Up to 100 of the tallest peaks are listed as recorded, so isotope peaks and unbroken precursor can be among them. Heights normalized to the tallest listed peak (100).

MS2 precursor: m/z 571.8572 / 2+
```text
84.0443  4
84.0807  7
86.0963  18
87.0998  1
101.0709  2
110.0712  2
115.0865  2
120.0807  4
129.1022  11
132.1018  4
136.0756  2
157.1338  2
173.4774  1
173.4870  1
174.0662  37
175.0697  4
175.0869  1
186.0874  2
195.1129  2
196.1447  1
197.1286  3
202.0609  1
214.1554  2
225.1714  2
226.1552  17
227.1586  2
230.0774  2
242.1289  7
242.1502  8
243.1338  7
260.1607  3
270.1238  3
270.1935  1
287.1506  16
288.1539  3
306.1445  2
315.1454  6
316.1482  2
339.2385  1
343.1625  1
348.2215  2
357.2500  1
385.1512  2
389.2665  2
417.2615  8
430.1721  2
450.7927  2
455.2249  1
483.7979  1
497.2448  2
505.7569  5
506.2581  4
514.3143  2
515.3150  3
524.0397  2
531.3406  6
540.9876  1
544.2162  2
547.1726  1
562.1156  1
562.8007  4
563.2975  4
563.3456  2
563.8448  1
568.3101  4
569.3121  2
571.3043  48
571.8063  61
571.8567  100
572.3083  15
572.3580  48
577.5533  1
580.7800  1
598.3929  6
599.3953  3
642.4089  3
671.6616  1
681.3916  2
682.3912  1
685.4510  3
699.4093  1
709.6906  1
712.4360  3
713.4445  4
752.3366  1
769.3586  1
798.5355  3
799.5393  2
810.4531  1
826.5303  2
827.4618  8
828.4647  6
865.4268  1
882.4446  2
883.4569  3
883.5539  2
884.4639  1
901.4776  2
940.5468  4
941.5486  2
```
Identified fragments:
immonium Q-NH3 84.04
immonium K-NH3 84.08
immonium L/I 86.10
immonium L/I iso1 87.10
immonium Q 101.07
immonium F 120.08
y1 132.10
y2-H2O 242.15
y2-NH3 243.13
y2 260.16
b2 270.19
b6-H2O²⁺ 348.22
a3 389.27
b3 417.26
b4 514.31
precursor-NH3²⁺ 563.35
precursor-NH3²⁺ iso1 563.84
precursor²⁺ 571.86
precursor²⁺ iso1 572.36
b5 642.41
a6 685.45
b6 713.44
a7 798.54
a7 iso1 799.54
b7 826.53
b8 883.55
Top candidate: RLFPKALGQL
Est. probability: 99%
Close rivals: -
Modified residues: none
Formula: C54H91N15O12
Cleavages seen: 8 of 9
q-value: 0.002
From protein: GPI-anchor transamidase component PIGT (PIGT, Q969N2)
Measured neutral mass: 1141.700 Da
Stretches of unproven order: R1-L2

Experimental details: In terms of species, the sample is from Homo sapiens. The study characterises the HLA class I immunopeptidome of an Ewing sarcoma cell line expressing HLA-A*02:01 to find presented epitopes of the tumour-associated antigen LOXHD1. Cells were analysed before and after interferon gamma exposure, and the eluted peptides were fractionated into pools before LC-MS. Sample details: run type: fraction series; strain: SK-N-MC expressing HLA-A*02:01; material: cells; health: Ewing sarcoma; treatment: interferon gamma; dose: 100 IU/mL; time: 24 h; extract: HLA class I peptides (bb7.2 immunoprecipitation); fraction: 5. No protease was used to prepare these peptides. Which instrument and fragmentation? Orbitrap Fusion and HCD.